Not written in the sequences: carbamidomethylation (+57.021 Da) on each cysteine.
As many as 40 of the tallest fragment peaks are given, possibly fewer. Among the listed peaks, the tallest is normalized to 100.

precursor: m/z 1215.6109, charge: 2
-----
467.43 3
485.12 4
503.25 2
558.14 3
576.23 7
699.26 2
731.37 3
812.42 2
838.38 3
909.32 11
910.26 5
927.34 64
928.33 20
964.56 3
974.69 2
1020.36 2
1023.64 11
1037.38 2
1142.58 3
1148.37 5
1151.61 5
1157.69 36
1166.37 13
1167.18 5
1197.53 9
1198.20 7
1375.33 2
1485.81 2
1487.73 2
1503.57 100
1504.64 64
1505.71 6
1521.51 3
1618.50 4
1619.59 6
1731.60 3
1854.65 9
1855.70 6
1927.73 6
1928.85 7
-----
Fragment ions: 576.23 [y4], 838.38 [y6], 1037.38 [y8], 1503.57 [y12], 1618.50 [y13], 1731.60 [y14], 1927.73 [y16], 964.56 [y16++], 1151.61 [y20++], 503.25 [b5], 699.26 [b7], 812.42 [b8], 927.34 [b9], 1521.51 [b14], 1854.65 [b17], 558.14 [y4-H2O], 1020.36 [y8-NH3], 1142.58 [y20-H2O++], 485.12 [b5-H2O], 909.32 [y7 or b9-H2O], 928.33 [b9 M+1], 1504.64 [y12 M+1], 1855.70 [b17 M+1], 1928.85 [y16 M+1]
Potential peptides:
  KGTSEPVLDPQQIQAFDQLCR | 90%
Modified residues: only the fixed ones
Chemical formula: C104H168N30O35S
Theoretical neutral mass: 2429.2009 Da
Error: +2.6 ppm
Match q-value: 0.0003
From protein: Vacuolar protein sorting-associated protein 8 homolog (VPS8, Q8N3P4)
Protein positions: 1352-1372
Taxon: Homo sapiens

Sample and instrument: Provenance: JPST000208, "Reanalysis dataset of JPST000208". Material from Homo sapiens was analysed. Sample details: material: cultured cells; health: colorectal cancer; mixed cell lines: SW480 (non-metastatic) and SW620 (metastatic). Proteins were proteolysed with trypsin. Instrument of acquisition: LTQ Orbitrap Velos. Fragment masses are of low resolution, good to about 0.5 m/z.